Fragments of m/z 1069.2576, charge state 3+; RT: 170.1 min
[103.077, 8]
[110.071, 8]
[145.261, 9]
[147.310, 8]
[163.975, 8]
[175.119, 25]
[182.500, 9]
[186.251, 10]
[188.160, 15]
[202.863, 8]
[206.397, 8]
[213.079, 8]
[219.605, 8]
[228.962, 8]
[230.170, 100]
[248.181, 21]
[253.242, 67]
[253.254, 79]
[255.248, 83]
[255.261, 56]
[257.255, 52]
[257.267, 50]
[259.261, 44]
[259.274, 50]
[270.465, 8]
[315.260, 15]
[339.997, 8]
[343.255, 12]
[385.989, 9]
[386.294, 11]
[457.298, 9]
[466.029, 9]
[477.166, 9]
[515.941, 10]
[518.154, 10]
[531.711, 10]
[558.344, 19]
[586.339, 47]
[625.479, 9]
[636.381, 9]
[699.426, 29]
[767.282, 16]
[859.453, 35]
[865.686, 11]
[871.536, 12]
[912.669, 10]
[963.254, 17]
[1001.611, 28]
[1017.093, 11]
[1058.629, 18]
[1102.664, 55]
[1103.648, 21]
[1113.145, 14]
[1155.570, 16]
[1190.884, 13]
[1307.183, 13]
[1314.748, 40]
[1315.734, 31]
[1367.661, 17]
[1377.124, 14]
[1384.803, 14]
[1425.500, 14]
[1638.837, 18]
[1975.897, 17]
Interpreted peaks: 175.119 is y1 +R, 1001.611 is y9, 1102.664 is y10 +T, 1314.748 is y12 +PD, 343.255 is b1 +[TMT6plex]-L, 457.298 is b2 +N, 586.339 is b3 +E, 699.426 is b4 +I, 859.453 is b5 +C[Carbamidomethyl], 315.260 is a1, 558.344 is a3, 230.170 is intact tag
Best match: [TMT6plex]-LNEIC[Carbamidomethyl]VSTSDSVK[TMT6plex]PDTPLLFSGLVR
Confidence: highly likely, 90%
Modified residues: a TMT 6/10/11-plex tag on the N-terminus, carbamidomethylation on C5 and a TMT 6/10/11-plex tag on K13 | Molecular formula: C136[13C]8H239N33[15N]2O44S | Theoretical neutral mass: 3204.7470 Da | Precursor mass error: +1.2 ppm | Matched intensity: 29% | Cleavages seen: 9 of 24 | Residues whose order the peaks leave open: V6-K13, P14-D15, P17-V24

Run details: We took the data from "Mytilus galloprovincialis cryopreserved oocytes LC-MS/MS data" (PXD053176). This sample is of Mytilus galloprovincialis origin. Experimental condition: material: oocytes; multiplexed conditions: seawater control, DMSO 1.5 M, ethylene glycol 1.5 M, each cryoprotectant with flash freezing or monitored slow freezing; fraction: 7. The digesting enzyme was trypsin. The instrument in this experiment was LTQ Orbitrap Elite.